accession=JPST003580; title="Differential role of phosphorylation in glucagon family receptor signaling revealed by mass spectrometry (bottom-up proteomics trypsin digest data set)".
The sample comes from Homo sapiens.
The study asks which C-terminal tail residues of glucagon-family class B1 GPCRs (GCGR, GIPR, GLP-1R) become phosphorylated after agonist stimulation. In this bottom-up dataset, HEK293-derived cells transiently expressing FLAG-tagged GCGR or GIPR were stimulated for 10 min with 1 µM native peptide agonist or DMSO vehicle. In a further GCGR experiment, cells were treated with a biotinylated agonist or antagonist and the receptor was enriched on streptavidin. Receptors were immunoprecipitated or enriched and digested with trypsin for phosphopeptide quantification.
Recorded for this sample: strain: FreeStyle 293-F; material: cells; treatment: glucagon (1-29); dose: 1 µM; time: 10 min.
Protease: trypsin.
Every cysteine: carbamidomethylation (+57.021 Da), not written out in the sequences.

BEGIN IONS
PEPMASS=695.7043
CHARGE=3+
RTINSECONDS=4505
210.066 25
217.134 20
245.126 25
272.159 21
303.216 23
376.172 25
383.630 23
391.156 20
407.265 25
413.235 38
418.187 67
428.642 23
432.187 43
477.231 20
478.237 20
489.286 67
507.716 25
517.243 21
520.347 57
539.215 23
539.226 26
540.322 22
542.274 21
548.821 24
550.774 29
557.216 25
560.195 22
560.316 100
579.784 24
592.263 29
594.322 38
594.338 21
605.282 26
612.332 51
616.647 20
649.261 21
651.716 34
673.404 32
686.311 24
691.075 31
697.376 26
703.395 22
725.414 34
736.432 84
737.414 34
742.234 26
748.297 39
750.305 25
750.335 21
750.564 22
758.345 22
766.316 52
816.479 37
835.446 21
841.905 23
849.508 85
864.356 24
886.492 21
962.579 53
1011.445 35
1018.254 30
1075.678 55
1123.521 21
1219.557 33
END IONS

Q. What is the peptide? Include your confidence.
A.
#1 HPESEWPFLIITDLFLK, probability 0.99

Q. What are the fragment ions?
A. 407.265: y3 | 432.187: b7++ | 477.231: internal TDLF | 520.347: y4 | 766.316: b6 | 849.508: y7 | 1075.678: y9 | 1123.521: b9